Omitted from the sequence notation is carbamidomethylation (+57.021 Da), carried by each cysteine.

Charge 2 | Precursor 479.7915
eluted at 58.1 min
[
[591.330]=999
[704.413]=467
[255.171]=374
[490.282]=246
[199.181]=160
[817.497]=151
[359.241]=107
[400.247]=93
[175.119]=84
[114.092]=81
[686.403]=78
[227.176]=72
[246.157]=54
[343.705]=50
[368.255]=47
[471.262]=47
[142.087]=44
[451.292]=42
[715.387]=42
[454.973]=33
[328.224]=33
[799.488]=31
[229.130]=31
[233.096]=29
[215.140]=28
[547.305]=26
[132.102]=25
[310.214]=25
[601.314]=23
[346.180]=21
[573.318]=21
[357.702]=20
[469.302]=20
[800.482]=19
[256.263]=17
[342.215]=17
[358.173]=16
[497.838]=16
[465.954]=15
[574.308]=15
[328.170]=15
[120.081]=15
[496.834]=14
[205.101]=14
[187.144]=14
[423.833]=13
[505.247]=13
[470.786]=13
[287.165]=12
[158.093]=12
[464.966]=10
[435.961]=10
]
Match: [Acetyl]-VLLTMIAR
Probability correct: 0.99
Runners-up: nothing close
Calculated mass: 957.5681 Da
Error: +0.3 ppm
Share of listed intensity explained: 86%
Backbone bonds with an ion: 7 of 7
Fragment assignments:
- a1, 114.09
- b1, 142.09
- y1-17, 158.09
- y1, 175.12
- internal-LT-28, 187.14
- internal-TM-28, 205.10
- internal-LT, 215.14
- a2, 227.18
- y2-17, 229.13
- internal-TM, 233.10
- y2, 246.16
- b2, 255.17
- y5-18^2+, 287.17
- internal-LLT-18, 310.21
- internal-LTM-18, 328.17
- internal-LLT, 328.22
- y3-17, 342.22
- y6-18^2+, 343.71
- internal-LTM, 346.18
- y3, 359.24
- b3, 368.26
- y7-18^2+, 400.25
- b4-18, 451.29
- b4, 469.30
- prec-18^2+, 470.79
- y4, 490.28
- y5-18, 573.32
- y5-17, 574.31
- y5, 591.33
- y6-18, 686.40
- y6, 704.41
- y7-18, 799.49
- y7, 817.50

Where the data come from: This one is from Homo sapiens. Proteolysis: trypsin. Frag. method: HCD.